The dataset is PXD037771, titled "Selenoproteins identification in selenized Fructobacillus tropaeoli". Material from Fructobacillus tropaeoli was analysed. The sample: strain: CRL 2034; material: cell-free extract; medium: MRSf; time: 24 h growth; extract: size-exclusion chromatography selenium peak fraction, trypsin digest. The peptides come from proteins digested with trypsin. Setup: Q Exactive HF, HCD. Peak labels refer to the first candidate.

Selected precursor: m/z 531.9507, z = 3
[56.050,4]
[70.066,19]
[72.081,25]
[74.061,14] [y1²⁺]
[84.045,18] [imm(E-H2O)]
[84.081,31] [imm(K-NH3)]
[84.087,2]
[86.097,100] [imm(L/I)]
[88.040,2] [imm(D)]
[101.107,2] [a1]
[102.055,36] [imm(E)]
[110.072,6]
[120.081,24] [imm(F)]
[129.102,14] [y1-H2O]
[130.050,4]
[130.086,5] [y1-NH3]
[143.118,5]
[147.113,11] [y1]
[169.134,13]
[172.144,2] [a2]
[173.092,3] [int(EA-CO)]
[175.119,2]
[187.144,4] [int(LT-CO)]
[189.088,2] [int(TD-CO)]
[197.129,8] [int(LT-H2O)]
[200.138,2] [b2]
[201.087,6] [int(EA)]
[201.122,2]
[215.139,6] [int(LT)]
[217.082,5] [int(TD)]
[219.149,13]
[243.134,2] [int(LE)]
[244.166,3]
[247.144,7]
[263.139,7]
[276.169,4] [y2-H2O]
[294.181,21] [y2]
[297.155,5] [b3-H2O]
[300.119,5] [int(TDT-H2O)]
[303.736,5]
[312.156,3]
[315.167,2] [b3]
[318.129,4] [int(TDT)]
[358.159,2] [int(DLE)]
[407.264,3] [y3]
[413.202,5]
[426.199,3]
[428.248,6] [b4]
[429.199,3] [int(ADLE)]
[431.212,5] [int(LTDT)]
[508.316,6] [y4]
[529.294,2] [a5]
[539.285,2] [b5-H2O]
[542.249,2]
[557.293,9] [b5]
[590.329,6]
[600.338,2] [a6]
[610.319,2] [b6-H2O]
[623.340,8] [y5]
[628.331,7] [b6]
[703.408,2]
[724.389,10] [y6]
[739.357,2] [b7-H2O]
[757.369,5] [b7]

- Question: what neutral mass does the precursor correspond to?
  1592.830 Da [(m/z − 1.00728) × 3].

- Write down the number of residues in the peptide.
  The peptide has 14 residues.

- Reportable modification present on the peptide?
  No, none to report.

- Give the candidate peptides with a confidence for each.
  KADLEAELTDTIFK (confidence 0.99)

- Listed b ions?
  b2, b3, b4, b5, b6 and b7.

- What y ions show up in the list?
  y1, y2, y3, y4, y5 and y6.